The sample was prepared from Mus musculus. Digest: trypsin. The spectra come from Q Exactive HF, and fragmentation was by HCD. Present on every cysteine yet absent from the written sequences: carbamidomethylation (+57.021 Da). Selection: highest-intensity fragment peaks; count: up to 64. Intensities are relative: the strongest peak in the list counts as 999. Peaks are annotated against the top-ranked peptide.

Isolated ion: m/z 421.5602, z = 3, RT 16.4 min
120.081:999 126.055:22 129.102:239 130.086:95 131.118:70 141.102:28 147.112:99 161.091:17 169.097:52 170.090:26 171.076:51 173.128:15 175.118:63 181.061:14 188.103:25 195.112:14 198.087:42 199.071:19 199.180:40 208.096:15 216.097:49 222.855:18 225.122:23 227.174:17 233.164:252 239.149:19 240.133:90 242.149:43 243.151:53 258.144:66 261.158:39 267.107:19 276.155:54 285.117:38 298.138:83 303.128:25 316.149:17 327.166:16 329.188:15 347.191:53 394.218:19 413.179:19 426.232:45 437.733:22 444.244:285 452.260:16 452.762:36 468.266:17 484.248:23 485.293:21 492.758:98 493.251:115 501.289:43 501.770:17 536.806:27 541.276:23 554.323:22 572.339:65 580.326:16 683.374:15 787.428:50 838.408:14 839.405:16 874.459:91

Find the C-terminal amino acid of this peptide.
Lysine (K).

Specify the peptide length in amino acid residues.
Peptide length = 11 residues.

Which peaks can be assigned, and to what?
y1 +K (147.11), y2 +E (276.16), y3 +A (347.19), y4 +P (444.24), y5 +K (572.34), y7 +SQ (787.43), y7++ (394.22), y8 +S (874.46), y8++ (437.73), b2 +FL (261.16), y1-H2O (129.10), y1-NH3 (130.09), y2-H2O (258.14), y4-H2O (426.23), y5-H2O (554.32), y6-NH3 (683.37), y9-H2O++ (492.76), y9-NH3++ (493.25), b2-H2O (243.15), a2 (233.16), internal PA-CO (141.10), internal PA (169.10), internal QS-CO (188.10), internal QS-H2O (198.09), internal QS (216.10), internal LQ (242.15), internal QSS-H2O (285.12), internal PAE (298.14), internal QSS (303.13), imm(F) (120.08)

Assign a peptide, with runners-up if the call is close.
FLQSSQKPAEK
Probability correct: 99%
Lower-ranked matches: none found

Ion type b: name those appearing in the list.
b2.

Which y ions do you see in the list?
y1, y2, y3, y4, y5, y7 and y8.

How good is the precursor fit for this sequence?
The m/z calculates to 421.5628, so the error is -6.2 ppm.